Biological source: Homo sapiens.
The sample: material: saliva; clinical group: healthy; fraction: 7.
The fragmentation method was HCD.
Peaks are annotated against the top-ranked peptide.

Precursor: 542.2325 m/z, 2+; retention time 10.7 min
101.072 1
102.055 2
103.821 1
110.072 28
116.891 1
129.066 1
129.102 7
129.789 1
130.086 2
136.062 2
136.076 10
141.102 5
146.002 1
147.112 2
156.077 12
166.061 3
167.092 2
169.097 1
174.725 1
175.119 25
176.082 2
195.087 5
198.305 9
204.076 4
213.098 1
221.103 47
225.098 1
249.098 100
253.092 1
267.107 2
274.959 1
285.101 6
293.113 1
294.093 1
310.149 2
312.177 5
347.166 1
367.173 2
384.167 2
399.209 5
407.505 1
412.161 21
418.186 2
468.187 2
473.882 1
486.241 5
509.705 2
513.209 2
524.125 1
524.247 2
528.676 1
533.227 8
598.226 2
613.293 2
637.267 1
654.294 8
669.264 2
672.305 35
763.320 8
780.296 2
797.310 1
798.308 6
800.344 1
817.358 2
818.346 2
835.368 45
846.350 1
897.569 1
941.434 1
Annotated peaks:
175.119  y1 +R
312.177  y2 +H
399.209  y3 +S
486.241  y4 +S
672.305  y6 +EG
835.368  y7 +Y
418.186  y7++
249.098  b2 +[Gln->pyro-Glu]-QH
412.161  b3 +Y
598.226  b5 +EG
654.294  y6-H2O
817.358  y7-H2O
818.346  y7-NH3
221.103  a2
384.167  a3
533.227  prec-H2O++
225.098  int(SH)
293.113  int(YE)
101.072  imm. Q
102.055  imm. E
110.072  imm. H
136.076  imm. Y
Ranking:
- [Gln->pyro-Glu]-QHYEGSSHR (very strong)
Mods: cyclisation to pyroglutamate on the N-terminus
Calculated mass: 1082.4530 Da
Matched intensity: 75%
Backbone bonds with an ion: 6 of 8
Order taken from the database: Q1-H2, E4-G5